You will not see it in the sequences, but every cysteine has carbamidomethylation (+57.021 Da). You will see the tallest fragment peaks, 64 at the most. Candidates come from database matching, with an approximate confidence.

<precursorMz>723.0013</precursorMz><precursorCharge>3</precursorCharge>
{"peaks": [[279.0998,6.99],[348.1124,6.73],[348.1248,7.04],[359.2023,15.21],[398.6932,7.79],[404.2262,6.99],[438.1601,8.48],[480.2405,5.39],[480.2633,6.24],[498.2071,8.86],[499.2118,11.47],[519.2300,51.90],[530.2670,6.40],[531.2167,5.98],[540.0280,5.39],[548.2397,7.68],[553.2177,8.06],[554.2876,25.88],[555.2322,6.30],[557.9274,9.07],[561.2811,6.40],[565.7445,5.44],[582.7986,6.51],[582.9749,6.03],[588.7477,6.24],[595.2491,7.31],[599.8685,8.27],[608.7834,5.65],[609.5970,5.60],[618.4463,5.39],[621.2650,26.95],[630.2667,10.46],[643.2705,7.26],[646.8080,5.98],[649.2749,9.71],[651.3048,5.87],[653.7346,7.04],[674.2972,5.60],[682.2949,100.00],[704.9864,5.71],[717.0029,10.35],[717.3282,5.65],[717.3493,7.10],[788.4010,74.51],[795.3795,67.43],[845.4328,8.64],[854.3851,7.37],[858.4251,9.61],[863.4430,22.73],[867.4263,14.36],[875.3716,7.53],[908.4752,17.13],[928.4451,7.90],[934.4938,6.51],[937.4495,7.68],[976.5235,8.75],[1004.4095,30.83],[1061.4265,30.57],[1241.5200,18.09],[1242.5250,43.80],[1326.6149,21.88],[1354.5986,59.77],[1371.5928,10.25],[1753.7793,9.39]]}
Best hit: TSSHWEFEGPTIIYCPSR, fairly confident
Elemental formula: C97H139N25O30S; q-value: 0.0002; Protein match: Bifunctional 3'-5' exonuclease/ATP-dependent helicase WRN (WRN, Q14191); Protein positions: 757-774
Peak identities: 359.20 y3, 498.21 SSHW internal, 519.23 y4, 531.22 b9++, 621.27 b11-H2O++, 630.27 b11++, 682.29 y5, 717.00 prec-H2O+++, 717.33 prec-NH3+++, 795.38 y6, 875.37 b7, 1004.41 b8, 1061.43 b9, 1241.52 b11-H2O, 1354.60 b12-H2O

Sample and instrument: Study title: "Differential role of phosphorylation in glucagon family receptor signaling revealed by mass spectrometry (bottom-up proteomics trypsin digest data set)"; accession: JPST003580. Organism: Homo sapiens. The sample: strain: FreeStyle 293-F; material: cells; treatment: biotinylated GCGR agonist; dose: 1 µM; time: 10 min. The sample was digested using trypsin.